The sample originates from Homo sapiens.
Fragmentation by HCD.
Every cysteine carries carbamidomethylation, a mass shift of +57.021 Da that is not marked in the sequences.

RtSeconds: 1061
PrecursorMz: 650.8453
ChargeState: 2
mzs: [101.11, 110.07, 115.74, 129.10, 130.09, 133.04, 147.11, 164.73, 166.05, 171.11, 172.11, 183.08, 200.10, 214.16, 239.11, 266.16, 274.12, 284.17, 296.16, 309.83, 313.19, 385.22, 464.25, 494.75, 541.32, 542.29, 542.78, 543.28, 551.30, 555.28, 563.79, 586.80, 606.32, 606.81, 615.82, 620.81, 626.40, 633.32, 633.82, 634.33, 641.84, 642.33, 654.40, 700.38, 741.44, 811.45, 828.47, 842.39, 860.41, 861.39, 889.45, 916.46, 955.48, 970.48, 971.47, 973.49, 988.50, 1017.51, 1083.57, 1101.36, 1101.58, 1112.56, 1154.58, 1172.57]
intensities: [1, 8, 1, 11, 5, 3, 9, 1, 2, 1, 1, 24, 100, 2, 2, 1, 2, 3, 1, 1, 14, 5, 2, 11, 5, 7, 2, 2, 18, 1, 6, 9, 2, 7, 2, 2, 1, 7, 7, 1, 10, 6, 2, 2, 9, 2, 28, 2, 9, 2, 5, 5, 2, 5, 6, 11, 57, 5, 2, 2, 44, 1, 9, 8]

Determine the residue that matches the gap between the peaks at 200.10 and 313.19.
The difference is 113.09, which corresponds to leucine or isoleucine (L/I), residue mass 113.08.

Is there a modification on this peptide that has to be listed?
No modification to report.

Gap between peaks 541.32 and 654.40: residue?
With a residue mass of 113.08, leucine or isoleucine (L/I) matches the gap of 113.08.

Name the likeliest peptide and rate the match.
AQICSSIRTHK
Estimated confidence: secure, 99%

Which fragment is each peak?
101.11 = imm. K, 110.07 = imm. H, 129.10 = y1-H2O, 130.09 = y1-NH3, 133.04 = imm. C(cam), 147.11 = y1, 172.11 = a2, 183.08 = b2-NH3, 200.10 = b2, 239.11 = internal TH, 266.16 = y2-H2O, 274.12 = internal IC, 284.17 = y2, 296.16 = b3-NH3, 313.19 = b3, 385.22 = y3, 494.75 = y8^2, 541.32 = y4, 542.29 = y9-H2O^2, 542.78 = y9-NH3^2, 551.30 = y9^2, 606.32 = y10-H2O^2, 606.81 = y10-NH3^2, 641.84 = prec-H2O^2, 642.33 = prec-NH3^2, 654.40 = y5, 741.44 = y6, 828.47 = y7, 916.46 = b8, 970.48 = y8-H2O, 971.47 = y8-NH3, 988.50 = y8, 1017.51 = b9, 1083.57 = y9-H2O, 1101.58 = y9, 1154.58 = b10

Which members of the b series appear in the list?
b2, b3, b8, b9 and b10.